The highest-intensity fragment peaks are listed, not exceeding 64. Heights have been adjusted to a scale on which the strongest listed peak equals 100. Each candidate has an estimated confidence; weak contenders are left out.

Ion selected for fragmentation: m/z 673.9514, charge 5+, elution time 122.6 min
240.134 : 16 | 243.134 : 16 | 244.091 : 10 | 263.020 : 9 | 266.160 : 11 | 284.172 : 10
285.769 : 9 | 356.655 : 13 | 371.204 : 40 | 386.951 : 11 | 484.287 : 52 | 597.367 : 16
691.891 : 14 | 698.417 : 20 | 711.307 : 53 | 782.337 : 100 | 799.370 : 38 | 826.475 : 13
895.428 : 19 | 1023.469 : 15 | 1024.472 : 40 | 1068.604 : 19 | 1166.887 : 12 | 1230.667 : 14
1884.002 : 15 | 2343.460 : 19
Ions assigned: 782.337 [b7-NH3], 711.307 [b6-NH3], 484.287 [y4], 371.204 [y3], 1024.472 [b9-NH3], 799.370 [b7], 698.417 [y6], 895.428 [b8-NH3], 1068.604 [y9], 243.134 [int LE], 597.367 [y5], 691.891 [y11(2+)], 826.475 [y7], 266.160 [y2-H2O], 244.091 [int DQ], 284.172 [y2]
Leading candidate: QAQREDALELTEKLDQDWKEIQTLLSHK, probability 90%
Modified residues: none; Precursor mass error: -1.7 ppm; Explained intensity: 78%; Protein match: Nucleolar protein 14 (NOP14, P78316); Location: 208-235; Observed mass: 3364.721 Da; Stretches of unproven order: Q1-A7, L8-D17, W18-K19, E20-I21, H27-K28

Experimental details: Species sampled: Homo sapiens. Sample conditions: material: cultured cells; fraction: HILIC fraction 14. Proteins were digested with trypsin. MS/MS fragmentation: HCD.